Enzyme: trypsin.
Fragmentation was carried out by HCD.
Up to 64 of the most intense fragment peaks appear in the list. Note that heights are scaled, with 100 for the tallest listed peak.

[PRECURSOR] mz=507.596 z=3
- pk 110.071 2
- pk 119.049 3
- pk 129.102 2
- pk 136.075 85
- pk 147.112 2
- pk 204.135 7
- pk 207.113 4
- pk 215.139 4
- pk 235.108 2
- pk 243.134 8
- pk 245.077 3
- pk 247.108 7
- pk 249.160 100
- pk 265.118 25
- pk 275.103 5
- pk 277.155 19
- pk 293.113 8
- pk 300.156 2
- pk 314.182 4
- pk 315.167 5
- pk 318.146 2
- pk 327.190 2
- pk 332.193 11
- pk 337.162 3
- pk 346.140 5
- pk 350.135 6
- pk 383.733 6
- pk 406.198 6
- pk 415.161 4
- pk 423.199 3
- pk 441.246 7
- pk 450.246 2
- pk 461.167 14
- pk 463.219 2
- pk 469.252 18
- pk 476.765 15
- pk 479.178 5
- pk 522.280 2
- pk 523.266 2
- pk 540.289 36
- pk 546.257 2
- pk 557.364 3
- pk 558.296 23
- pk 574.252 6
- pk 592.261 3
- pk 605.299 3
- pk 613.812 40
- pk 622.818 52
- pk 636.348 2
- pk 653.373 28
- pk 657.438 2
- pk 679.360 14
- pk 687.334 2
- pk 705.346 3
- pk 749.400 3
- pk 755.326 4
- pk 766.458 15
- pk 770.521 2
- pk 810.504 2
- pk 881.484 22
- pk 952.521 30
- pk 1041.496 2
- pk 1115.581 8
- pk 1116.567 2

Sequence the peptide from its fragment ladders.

For precursor m/z 507.596 and charge 3+: neutral mass 1519.766 Da.

y series, reading in from the C-terminus, initial value water plus a proton (19.018):
y1 147.112: +128.094 = K
y2 204.135: +57.023 = G
y3 332.193: +128.058 = Q
y4 469.252: +137.059 = H
y5 540.289: +71.037 = A
y6 653.373: +113.084 = L/I
y7 766.458: +113.085 = L/I
y8 881.484: +115.026 = D
y9 952.521: +71.037 = A
y10 1115.581: +163.060 = Y
Delta mass, final y ion to intact peptide (MH+): 405.19 = an open gap

b-ion ladder, read starting at the N-terminus, from a single proton (1.007):
b2 277.155: +276.148 = possibly L/I + Y
b3 406.198: +129.043 = E
b? 755.326: +349.128 = possibly W + Y

From these steps alone: <276.148>EYADLLAHQGK. L stands for leucine or isoleucine, which have the same mass.

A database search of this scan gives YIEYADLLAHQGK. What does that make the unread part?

YI accounts for the 276.148 gap (calc. 276.147).
Its calculated mass is 1519.767 Da, and the precursor gives 1519.766.

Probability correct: 99%
Identified fragments: imm H at 110.071; y1-H2O at 129.102; imm Y at 136.075; y1 at 147.112; y2 at 204.135; internal YA-CO at 207.113; internal IE-CO at 215.139; internal YA at 235.108; internal IE at 243.134; a2 at 249.160; internal EY-CO at 265.118; internal EY-H2O at 275.103; b2 at 277.155; internal EY at 293.113; internal ADL at 300.156; y3-H2O at 314.182; y3-NH3 at 315.167; y6²⁺ at 327.190; y3 at 332.193; internal AHQ at 337.162; internal YAD at 350.135; y7²⁺ at 383.733; b3 at 406.198; y8²⁺ at 441.246; internal LAHQ at 450.246; internal YADL at 463.219; y4 at 469.252; y9²⁺ at 476.765; internal EYAD at 479.178; y5-NH3 at 523.266; y5 at 540.289; y10²⁺ at 558.296; y11-H2O²⁺ at 613.812; y11²⁺ at 622.818; y6-NH3 at 636.348; y6 at 653.373; y12²⁺ at 679.360; b6 at 755.326; y7 at 766.458; y8 at 881.484; y9 at 952.521; y10 at 1115.581